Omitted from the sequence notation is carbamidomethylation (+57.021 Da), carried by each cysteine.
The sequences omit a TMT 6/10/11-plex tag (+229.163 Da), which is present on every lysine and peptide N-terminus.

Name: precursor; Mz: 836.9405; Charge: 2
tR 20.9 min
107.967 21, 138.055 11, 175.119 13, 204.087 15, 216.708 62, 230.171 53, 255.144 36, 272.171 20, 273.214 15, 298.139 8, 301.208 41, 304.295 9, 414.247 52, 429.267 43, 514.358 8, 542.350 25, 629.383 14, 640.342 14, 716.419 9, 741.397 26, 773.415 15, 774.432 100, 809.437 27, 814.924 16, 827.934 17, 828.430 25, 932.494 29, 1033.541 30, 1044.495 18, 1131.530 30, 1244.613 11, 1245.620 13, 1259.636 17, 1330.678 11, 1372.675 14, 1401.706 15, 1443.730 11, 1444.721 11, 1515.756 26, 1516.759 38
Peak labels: 175.119 y1; 272.171 y2; 414.247 y4; 640.342 y6; 741.397 y7; 1044.495 y10; 1131.530 y11; 1244.613 y12; 1372.675 y13; 301.208 b1; 429.267 b2; 542.350 b3; 629.383 b4; 716.419 b5; 932.494 b7; 1033.541 b8; 1259.636 b10; 1330.678 b11; 1401.706 b12; 255.144 y2-NH3; 273.214 a1; 514.358 a3; 827.934 precursor-H2O(2+); 828.430 precursor-NH3(2+); 298.139 int. PEA; 230.171 tag ion; 1245.620 y12 iso1
Sequences that fit:
  AQLSSSETPEAAPR (confidence 99%)
Modifications: only the fixed ones; Theoretical neutral mass: 1671.8631 Da; Precursor error: +2.0 ppm; Intensity explained: 63%; Measured neutral mass: 1671.866 Da

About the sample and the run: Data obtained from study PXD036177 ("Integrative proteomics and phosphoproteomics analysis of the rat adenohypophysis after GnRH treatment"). The sample material stems from Rattus norvegicus. Sample details: material: adenohypophysis; multiplexed conditions: negative control and GnRH (gonadorelin) treated. The digest was prepared with trypsin. How were the spectra acquired? On Q Exactive HF, using HCD.